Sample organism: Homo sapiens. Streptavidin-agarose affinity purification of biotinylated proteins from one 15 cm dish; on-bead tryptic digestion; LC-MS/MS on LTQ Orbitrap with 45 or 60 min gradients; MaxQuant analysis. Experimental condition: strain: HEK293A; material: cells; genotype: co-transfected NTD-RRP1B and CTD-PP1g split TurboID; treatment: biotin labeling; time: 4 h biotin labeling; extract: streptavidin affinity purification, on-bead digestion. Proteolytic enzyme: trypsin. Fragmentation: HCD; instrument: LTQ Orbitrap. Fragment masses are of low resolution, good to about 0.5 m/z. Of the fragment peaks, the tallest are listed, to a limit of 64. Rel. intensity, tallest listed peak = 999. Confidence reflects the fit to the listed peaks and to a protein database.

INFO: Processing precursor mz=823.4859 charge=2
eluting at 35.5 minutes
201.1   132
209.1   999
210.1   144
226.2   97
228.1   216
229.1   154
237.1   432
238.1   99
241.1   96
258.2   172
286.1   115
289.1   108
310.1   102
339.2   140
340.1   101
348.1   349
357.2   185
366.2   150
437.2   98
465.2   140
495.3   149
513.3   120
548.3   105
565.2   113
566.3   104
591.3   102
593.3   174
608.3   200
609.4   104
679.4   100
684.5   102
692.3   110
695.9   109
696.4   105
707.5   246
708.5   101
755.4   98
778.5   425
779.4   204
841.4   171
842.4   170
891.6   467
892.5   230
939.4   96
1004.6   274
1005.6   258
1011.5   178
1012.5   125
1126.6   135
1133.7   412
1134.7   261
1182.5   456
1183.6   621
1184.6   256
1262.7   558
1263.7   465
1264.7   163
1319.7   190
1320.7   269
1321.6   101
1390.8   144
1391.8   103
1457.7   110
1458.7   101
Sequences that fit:
* VGVKEELLAVGKFTR	secure, 99%
Modifications: none | Elemental formula: C75H128N20O21 | Organism: Homo sapiens | Precursor neutral mass: 1644.957 Da | Residues the ladder does not order: V1-V3, G11-R15
Peak identities: 1262.7 y11, 891.6 y8, 1263.7 y11 isotope, 778.5 y7, 1133.7 y10, 1004.6 y9, 1134.7 y10 isotope, 707.5 y6, 892.5 y8 isotope, 228.1 a3, 779.4 y7 isotope, 608.3 y5, 258.2 y2-H2O, 366.2 b4-H2O, 495.3 b5-H2O, 1390.8 y12, 513.3 b5, 695.9 y12 2+, 609.4 y5 isotope, 1391.8 y12 isotope, 591.3 y5-NH3, 708.5 y6 isotope, 755.4 b7